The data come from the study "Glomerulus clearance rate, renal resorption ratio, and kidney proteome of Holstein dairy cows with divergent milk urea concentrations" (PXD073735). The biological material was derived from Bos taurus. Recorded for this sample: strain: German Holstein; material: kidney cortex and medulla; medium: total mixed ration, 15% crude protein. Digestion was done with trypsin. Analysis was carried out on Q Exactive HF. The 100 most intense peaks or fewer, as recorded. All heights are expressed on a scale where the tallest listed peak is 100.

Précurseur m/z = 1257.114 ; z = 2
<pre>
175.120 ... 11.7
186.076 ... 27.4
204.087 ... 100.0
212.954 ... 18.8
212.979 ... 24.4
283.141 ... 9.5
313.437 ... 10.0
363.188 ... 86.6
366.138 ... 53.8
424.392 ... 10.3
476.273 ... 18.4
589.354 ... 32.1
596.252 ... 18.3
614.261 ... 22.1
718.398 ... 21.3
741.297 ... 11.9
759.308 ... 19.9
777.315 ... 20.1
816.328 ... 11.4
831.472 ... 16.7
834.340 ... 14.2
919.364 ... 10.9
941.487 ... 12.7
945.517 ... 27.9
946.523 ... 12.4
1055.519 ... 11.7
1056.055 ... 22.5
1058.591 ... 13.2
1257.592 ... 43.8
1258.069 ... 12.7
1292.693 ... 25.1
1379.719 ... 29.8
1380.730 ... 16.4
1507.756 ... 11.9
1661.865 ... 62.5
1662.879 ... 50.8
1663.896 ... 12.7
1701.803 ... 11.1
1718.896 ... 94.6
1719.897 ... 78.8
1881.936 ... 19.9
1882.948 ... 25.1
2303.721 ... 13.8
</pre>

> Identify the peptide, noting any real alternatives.
GTTSGPMYGPGQSSFLNIELISEK (confident)

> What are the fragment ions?
363.188: y3+, 476.273: y4+, 589.354: y5+, 614.261: b7-H2O+, 718.398: y6+, 777.315: b8-H2O+, 831.472: y7+, 834.340: b9-H2O+, 941.487: y17++, 945.517: y8+, 946.523: y8+ isotope, 1055.519: y19++, 1058.591: y9+, 1292.693: y11+, 1379.719: y12+, 1380.730: y12+ isotope, 1661.865: y15+, 1662.879: y15+ isotope, 1663.896: y15+ 2nd isotope, 1718.896: y16+, 1719.897: y16+ isotope, 1881.936: y17+, 1882.948: y17+ isotope

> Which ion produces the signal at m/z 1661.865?
The ion at m/z 1661.865 is y15+, corresponding to the last 15 residues (PGQSSFLNIELISEK), charge 1+.

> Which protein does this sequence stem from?
Dihydropyrimidine dehydrogenase [NADP(+)] (DPYD, Q28007), residues 593 to 616.

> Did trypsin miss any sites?
No missed cleavages.